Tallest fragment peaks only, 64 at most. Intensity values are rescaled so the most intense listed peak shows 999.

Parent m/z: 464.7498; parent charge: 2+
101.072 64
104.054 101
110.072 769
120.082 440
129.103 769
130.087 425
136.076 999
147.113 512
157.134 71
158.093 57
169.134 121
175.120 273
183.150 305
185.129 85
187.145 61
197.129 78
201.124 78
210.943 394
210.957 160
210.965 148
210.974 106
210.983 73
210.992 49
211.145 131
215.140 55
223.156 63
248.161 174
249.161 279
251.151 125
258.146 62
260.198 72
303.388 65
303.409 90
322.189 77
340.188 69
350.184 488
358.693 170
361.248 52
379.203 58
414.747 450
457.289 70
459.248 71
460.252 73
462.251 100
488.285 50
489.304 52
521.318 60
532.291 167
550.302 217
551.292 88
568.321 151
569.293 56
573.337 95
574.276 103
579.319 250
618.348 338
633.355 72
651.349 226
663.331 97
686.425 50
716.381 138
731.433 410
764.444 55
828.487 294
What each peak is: imm(M) at 104.054, imm(H) at 110.072, y1-H2O at 129.103, y1-NH3 at 130.087, y1 at 147.113, a2 at 185.129, y2 at 248.161, a3 at 322.189, b3 at 350.184, y6^2+ at 358.693, y3 at 379.203, b5-H2O at 532.291, b5 at 550.302, y5 at 579.319, b6-H2O at 663.331, y6 at 716.381
First choice: (+27.99)-ALHLSMTK
Conf.: 0.85
Could also be: none of these (prob. 0.15)
Modified residues: formylation on the N-terminus | Elemental formula: C40H69N11O12S | Calculated mass: 927.4848 Da | Precursor mass error: +0.3 ppm | Bonds covered: 5 of 7 | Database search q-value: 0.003 | Order taken from the database: A1-L2, L4-S5

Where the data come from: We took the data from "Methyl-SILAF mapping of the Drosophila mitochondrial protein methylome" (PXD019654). Organism: Drosophila melanogaster. The digest was prepared with trypsin. Fragmentation method: HCD.